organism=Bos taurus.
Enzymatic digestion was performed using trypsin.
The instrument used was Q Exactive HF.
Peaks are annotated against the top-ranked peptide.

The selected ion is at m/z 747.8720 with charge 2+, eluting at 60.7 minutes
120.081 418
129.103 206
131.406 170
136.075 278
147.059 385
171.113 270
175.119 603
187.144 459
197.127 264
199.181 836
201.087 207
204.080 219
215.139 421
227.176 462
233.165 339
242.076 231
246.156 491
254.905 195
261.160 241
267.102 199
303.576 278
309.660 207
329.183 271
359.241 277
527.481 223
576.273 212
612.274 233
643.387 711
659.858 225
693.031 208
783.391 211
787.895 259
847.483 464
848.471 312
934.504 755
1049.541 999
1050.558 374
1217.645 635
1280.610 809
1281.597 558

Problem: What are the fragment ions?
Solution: 175.12 [y1 +R] | 246.16 [y2 +A] | 359.24 [y3 +L] | 643.39 [y6 +GNL] | 847.48 [y8 +GF] | 934.50 [y9 +S] | 1049.54 [y10 +D] | 1280.61 [y12 +GC(+71.04)] | 215.14 [b2 +IT] | 197.13 [b2-H2O] | 187.14 [a2] | 199.18 [LL-CO internal] | 227.18 [LL internal] | 120.08 [imm(F)]

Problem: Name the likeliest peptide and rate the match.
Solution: ITGC(+71.04)DSGFGNLLAR (confidence 99%)